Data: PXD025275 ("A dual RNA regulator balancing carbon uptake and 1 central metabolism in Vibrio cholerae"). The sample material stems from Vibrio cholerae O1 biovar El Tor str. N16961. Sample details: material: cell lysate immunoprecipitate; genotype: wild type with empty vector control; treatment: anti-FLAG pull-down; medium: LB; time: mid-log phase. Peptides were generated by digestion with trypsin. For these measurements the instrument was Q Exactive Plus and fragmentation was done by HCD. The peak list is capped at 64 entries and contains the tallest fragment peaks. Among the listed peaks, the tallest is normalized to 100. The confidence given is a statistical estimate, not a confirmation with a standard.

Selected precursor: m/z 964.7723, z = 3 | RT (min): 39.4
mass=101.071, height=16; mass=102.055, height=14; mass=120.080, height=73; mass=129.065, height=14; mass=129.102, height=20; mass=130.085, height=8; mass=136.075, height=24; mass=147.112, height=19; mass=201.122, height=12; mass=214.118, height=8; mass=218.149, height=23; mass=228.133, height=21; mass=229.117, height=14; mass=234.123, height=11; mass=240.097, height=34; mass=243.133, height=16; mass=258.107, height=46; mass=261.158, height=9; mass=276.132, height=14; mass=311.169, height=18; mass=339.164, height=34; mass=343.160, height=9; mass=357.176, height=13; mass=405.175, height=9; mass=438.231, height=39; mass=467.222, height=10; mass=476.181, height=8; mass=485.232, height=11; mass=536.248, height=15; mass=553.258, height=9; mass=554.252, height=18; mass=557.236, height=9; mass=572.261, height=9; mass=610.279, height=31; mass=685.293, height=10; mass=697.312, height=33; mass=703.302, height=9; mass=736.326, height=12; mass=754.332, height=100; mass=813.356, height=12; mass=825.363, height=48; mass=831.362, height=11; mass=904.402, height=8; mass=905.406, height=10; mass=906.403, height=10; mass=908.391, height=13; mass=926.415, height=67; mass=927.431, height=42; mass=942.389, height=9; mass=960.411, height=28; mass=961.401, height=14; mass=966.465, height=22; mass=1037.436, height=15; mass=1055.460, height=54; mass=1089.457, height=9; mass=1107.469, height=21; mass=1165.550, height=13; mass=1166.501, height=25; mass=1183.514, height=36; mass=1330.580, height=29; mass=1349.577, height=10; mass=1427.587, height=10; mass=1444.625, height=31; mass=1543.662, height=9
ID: EQVQSMGAEFLEVNFQETAGSGDGYAK
Estimated confidence: 99%
Competing matches: n/a
Modified residues: none
Elemental formula: C124H186N32O46S
Mass error: +1.1 ppm
Explained intensity: 84%
Bonds covered: 21 of 26
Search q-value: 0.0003
From protein: NAD(P) transhydrogenase subunit alpha (VC_A0563, Q9KM26)
Species: Vibrio cholerae
Observed mass: 2891.295 Da
Order taken from the database: E1-Q2, G7-A8, L11-V13, G24-Y25
Assigned peaks: 101.071 immonium Q; 102.055 a1; 120.080 immonium F; 129.065 int(GA); 129.102 y1-H2O; 130.085 y1-NH3; 136.075 immonium Y; 147.112 y1; 201.122 y2-NH3; 214.118 int(VN); 218.149 y2; 228.133 int(QV); 229.117 int(EV); 240.097 b2-H2O; 243.133 int(LE); 258.107 b2; 261.158 int(FL); 276.132 int(FQ); 339.164 b3-H2O; 343.160 int(EVN); 357.176 b3; 405.175 int(FQE); 438.231 y4; 467.222 b4-H2O; 485.232 b4; 553.258 y5; 554.252 b5-H2O; 572.261 b5; 610.279 y6; 685.293 b6-H2O; 697.312 y7; 703.302 b6; 736.326 y8-H2O; 754.332 y8; 813.356 b8-H2O; 825.363 y9; 831.362 b8; 926.415 y10; 942.389 b9-H2O; 960.411 b9; 1037.436 y11-H2O; 1055.460 y11; 1089.457 b10-H2O; 1107.469 b10; 1166.501 y12-NH3; 1183.514 y12; 1330.580 y13; 1427.587 y14-NH3; 1444.625 y14